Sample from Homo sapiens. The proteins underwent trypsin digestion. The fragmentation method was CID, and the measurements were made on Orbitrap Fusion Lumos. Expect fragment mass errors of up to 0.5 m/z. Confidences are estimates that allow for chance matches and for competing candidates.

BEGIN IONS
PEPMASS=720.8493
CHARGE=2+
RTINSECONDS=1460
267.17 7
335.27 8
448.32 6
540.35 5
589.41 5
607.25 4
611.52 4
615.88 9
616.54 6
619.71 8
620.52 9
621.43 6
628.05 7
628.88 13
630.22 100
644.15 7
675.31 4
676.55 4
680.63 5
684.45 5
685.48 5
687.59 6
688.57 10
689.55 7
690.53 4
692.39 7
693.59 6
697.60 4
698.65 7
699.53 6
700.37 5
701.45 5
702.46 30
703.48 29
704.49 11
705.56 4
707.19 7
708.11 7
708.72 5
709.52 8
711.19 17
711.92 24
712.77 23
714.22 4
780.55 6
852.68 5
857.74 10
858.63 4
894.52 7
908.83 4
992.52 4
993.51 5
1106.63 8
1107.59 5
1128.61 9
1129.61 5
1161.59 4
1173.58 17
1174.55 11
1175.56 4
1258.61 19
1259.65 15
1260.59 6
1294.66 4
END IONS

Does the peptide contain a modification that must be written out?
Yes, specifically oxidation on M5.

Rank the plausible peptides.
AIQSM(+15.99)NGFQIGMK
Assignment confidence: very strong
Competing matches: none found

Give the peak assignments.
335.27 is y3, 448.32 is y4, 628.88 is y11²⁺, 685.48 is y12²⁺, 711.92 is p-H2O²⁺, 780.55 is y7, 894.52 is y8, 993.51 is b9, 1106.63 is b10, 1107.59 is b10 isotope, 1128.61 is y10, 1129.61 is y10 isotope, 1294.66 is b12

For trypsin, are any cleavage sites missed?
None present.